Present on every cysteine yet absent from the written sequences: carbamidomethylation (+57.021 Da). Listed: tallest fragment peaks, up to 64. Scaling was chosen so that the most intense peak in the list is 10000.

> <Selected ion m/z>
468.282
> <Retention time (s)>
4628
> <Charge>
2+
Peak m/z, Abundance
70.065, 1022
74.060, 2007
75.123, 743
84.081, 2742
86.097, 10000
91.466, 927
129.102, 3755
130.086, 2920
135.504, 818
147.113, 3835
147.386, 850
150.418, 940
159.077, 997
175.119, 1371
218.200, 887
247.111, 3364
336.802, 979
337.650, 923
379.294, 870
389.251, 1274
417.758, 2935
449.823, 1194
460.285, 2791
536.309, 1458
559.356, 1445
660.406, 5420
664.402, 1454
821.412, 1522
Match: TGLKEFLK
Estimated confidence: probable
Not ruled out: KFIASIEK, outside chance
The fragments do not clearly separate these candidates.
Mods: none
Calculated monoisotopic mass: 934.5488 Da
Measured neutral mass: 934.549 Da
Marked peaks, taking the likeliest candidate:
147.113,y1
536.309,y4
664.402,y5
389.251,y6(2+)
417.758,y7(2+)
159.077,b2
129.102,y1-H2O
130.086,y1-NH3
74.060,a1
84.081,imm K-NH3
86.097,imm L/I

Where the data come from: The material is from Homo sapiens. Recorded for this sample: material: wound fluid; clinical group: fingertip amputation wound; treatment: silicone finger cap. The digest was prepared with trypsin. Spectra from Q Exactive HF.